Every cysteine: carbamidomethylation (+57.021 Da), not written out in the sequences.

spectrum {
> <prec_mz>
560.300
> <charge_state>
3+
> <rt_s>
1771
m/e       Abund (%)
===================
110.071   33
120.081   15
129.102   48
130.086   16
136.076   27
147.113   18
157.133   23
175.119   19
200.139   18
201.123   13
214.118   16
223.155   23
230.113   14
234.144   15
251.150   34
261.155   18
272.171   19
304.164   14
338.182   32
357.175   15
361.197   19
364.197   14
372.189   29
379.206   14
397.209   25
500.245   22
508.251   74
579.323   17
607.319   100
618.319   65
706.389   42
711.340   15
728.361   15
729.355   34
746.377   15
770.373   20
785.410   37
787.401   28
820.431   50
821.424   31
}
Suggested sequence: HIQEVVNLQTQQNK
Posterior probability: 0.99
Elemental formula: C71H119N23O24; Share of listed intensity explained: 68%; Backbone bonds with an ion: 10 of 13; Source protein: Serine/threonine-protein kinase WNK3 (WNK3, Q9BYP7); Species: Homo sapiens; Measured neutral mass: 1677.878 Da
Peak labels: {"b5": 607.319, "b4": 508.251, "y5": 618.319, "b7": 820.431, "y1-H2O": 129.102, "b6": 706.389, "b2": 251.150, "y6-NH3": 729.355, "immonium H": 110.071, "y3-NH3": 372.189, "a2": 223.155, "y4-NH3": 500.245, "b3-H2O": 361.197, "y2": 261.155, "y1": 147.113, "a5": 579.323, "VN internal": 214.118, "y1-NH3": 130.086, "y6-H2O": 728.361, "y6": 746.377, "QEV internal": 357.175, "b5²⁺": 304.164, "b3": 379.206, "QT internal": 230.113}

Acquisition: Sample: Homo sapiens. Enzyme used for proteolysis: trypsin. Fragmentation technique: HCD.